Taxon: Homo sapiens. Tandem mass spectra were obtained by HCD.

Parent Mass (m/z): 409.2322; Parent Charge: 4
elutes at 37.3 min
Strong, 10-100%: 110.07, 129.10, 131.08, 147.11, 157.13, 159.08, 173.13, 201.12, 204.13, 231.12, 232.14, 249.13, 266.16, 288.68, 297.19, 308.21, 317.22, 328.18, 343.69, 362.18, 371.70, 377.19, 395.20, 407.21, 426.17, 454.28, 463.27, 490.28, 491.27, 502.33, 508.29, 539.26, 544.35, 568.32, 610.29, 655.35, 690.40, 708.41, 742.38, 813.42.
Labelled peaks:
- immonium H, 110.07
- y1-H2O, 129.10
- int AS-CO, 131.08
- y1, 147.11
- int AS, 159.08
- int LS-CO, 173.13
- int LS, 201.12
- y2, 204.13
- b2-NH3, 249.13
- b2, 266.16
- y3, 317.22
- y6++, 328.18
- y7++, 371.70
- b3-H2O, 377.19
- b3, 395.20
- y8++, 407.21
- int SSNH, 426.17
- y4, 454.28
- b9++, 490.28
- b4, 508.29
- y5, 568.32
- y6, 655.35
- b6-H2O, 690.40
- b6, 708.41
- y7, 742.38
- y8, 813.42
Suggested sequence: KHELLSLASSNHLGK - firm
Modifications: none
Elemental formula: C71H120N22O22
Theoretical neutral mass: 1632.8948 Da
Precursor mass error: +3.0 ppm
Measured neutral mass: 1632.900 Da
Stretches of unproven order: K1-H2, L5-S6